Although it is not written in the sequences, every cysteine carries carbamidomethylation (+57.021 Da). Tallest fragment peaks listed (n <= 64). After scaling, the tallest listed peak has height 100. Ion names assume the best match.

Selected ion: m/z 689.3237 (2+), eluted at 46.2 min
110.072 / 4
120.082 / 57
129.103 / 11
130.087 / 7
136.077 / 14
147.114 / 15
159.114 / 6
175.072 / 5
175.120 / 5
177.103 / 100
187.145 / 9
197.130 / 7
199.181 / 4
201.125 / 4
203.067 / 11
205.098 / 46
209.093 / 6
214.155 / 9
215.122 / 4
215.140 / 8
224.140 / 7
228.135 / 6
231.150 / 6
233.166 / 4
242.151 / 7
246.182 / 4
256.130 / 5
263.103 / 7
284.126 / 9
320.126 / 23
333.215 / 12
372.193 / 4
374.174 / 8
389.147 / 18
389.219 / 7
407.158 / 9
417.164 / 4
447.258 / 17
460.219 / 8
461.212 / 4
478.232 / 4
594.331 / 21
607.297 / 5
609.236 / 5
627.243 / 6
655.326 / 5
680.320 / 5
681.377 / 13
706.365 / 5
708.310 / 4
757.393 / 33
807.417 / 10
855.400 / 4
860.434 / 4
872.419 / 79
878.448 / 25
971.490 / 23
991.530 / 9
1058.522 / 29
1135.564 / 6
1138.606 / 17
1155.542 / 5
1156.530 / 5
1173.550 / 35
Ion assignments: 147.114: y(1) | 246.182: y(2) | 333.215: y(3) | 447.258: y(4) | 594.331: y(5) | 757.393: y(6) | 872.419: y(7) | 971.490: y(8) | 1058.522: y(9) | 1173.550: y(10) | 205.098: b(2) | 320.126: b(3) | 407.158: b(4) | 129.103: y(1)-H2O | 130.087: y(1)-NH3 | 855.400: y(7)-NH3 | 1155.542: y(10)-H2O | 1156.530: y(10)-NH3 | 389.147: b(4)-H2O | 177.103: a(2) | 680.320: precursor-H2O^2+ | 175.072: DS-CO internal | 203.067: DS internal | 263.103: FD internal | 417.164: DSVD internal | 120.082: Imm-F | 136.077: Imm-Y
What it could be: {"GFDSVDYFNSVK": "very strong"}
Chemical formula: C63H88N14O21
Calculated mass: 1376.6248 Da
Error: +5.8 ppm
Bonds covered: 10 of 11
Source protein: Kelch-like protein 10 (KLHL10, Q6JEL2)
Taxon: Homo sapiens
Observed mass: 1376.633 Da

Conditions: Taxon: Homo sapiens. How were the ions fragmented? By HCD.